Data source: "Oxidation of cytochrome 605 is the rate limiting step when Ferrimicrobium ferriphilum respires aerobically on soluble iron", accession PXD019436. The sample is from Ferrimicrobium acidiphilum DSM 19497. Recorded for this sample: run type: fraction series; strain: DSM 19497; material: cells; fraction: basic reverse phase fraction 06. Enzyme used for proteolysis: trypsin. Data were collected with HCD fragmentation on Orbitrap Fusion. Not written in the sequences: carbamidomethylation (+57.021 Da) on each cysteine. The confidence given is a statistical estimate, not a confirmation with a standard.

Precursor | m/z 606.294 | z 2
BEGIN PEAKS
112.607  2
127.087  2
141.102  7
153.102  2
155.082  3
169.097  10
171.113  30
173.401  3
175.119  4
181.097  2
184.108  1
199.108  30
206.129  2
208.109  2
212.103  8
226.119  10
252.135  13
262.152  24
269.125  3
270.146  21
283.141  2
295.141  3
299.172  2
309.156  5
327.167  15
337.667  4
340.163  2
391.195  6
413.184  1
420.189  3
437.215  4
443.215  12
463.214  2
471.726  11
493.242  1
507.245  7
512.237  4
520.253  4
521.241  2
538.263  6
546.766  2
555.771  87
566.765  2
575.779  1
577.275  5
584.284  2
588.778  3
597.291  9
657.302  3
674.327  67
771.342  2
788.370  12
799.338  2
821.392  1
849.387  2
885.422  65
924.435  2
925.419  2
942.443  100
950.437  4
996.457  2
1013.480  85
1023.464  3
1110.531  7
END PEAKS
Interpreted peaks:
127.087	int. GP-28
141.102	int. PA-28
155.082	int. GP
169.097	int. PA
171.113	a_2
175.119	y_1
181.097	b_2-18
184.108	int. PN-28
199.108	b_2
212.103	int. PN
226.119	int. PAG
252.135	b_3-18
262.152	y_2
269.125	int. GPN
270.146	b_3
299.172	a_4
309.156	b_4-18
327.167	b_4
337.667	y_5^2
340.163	int. AGPN
391.195	y_3
413.184	int. PWE
437.215	int. PAGPN
443.215	y_7^2
463.214	y_8-17^2
471.726	y_8^2
507.245	y_9^2
520.253	b_6-18
521.241	b_6-17
538.263	b_6
546.766	y_10-18^2
555.771	y_10^2
577.275	y_4
597.291	prec-18^2
657.302	y_5-17
674.327	y_5
771.342	y_6-17
788.370	y_6
821.392	b_8
885.422	y_7
924.435	y_8-18
925.419	y_8-17
942.443	y_8
950.437	b_9
996.457	y_9-17
1013.480	y_9
1110.531	y_10
Best hit: TPAGPNPWESR
Confidence: firm, 99%
Molecular formula: C53H78N16O17
Monoisotopic mass: 1210.5731 Da
Share of listed intensity explained: 95%